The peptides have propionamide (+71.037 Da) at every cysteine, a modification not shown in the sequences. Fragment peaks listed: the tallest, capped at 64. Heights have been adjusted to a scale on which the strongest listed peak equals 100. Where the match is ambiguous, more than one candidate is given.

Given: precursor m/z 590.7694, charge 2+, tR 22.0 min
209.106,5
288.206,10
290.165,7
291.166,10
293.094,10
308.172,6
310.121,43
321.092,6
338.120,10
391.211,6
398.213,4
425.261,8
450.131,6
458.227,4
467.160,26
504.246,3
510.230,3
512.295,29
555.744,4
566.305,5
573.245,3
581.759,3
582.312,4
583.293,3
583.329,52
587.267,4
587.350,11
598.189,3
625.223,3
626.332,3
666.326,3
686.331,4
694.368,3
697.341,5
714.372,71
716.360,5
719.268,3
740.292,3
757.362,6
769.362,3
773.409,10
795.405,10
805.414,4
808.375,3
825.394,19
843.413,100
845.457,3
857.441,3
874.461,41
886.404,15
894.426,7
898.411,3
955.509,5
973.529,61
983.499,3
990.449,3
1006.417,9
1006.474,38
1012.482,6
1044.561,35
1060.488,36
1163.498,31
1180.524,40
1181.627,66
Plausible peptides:
1. CYEMASHLR: secure, 99%
Modified residues: only the fixed ones; Molecular formula: C49H77N15O15S2; Mass error: +6.6 ppm; Explained intensity: 50%; Organism: Homo sapiens; Precursor neutral mass: 1179.524 Da; Stretches of unproven order: none
Ion assignments: y2 288.206 | a2 310.121 | b2 338.120 | y3 425.261 | b3 467.160 | y4 512.295 | y5-NH3 566.305 | parent-H2O²⁺ 581.759 | y5 583.329 | b4 598.189 | y6-NH3 697.341 | y6 714.372 | y7-H2O 825.394 | y7 843.413 | b8 1006.417 | y8 1006.474 | parent 1180.524

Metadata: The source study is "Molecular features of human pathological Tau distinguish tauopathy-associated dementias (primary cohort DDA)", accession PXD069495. Origin (species): Homo sapiens. Experimental condition: material: cerebral cortex; clinical group: chronic traumatic encephalopathy; extract: sarkosyl-insoluble fraction. Proteins were digested with trypsin. Acquisition instrument: timsTOF Pro.